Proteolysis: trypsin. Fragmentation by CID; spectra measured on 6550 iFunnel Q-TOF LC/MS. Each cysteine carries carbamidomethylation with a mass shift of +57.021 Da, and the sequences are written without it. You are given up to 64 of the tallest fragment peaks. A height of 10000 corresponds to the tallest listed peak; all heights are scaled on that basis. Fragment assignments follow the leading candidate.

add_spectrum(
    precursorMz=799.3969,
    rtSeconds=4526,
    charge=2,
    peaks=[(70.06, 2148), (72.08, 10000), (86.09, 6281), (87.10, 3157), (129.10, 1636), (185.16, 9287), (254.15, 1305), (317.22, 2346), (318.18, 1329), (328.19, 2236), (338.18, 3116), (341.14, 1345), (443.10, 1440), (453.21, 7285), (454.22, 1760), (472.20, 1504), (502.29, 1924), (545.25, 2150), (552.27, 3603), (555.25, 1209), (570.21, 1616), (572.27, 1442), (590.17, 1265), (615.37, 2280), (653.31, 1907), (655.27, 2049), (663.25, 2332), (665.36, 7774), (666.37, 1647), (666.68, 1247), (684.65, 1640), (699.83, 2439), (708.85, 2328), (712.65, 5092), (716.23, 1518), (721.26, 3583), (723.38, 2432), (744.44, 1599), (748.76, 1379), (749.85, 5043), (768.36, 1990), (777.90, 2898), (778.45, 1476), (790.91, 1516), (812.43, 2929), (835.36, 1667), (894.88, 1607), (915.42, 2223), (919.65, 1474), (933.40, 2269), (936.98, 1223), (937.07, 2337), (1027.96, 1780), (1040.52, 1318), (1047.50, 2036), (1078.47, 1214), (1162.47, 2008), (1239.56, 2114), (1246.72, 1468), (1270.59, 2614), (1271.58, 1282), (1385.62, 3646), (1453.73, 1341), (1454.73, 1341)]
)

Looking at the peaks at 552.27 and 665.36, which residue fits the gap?
Spacing 113.09 -> leucine or isoleucine (L/I), residue mass 113.08.

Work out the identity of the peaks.
m/z 338.18: y2 +RY
m/z 453.21: y3 +D
m/z 552.27: y4 +V
m/z 665.36: y5 +L
m/z 778.45: y6 +I
m/z 1040.52: y8 +DF
m/z 1270.59: y10 +DD
m/z 1385.62: y11 +D
m/z 749.85: y12^2+ +L
m/z 328.19: b3 +VLD
m/z 933.40: b8
m/z 708.85: b12^2+
m/z 655.27: b6-H2O
m/z 915.42: b8-H2O
m/z 699.83: b12-H2O^2+
m/z 185.16: a2
m/z 72.08: imm. V
m/z 86.09: imm. L/I

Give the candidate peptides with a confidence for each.
VLDDDDFILVDRY [very high, 99%]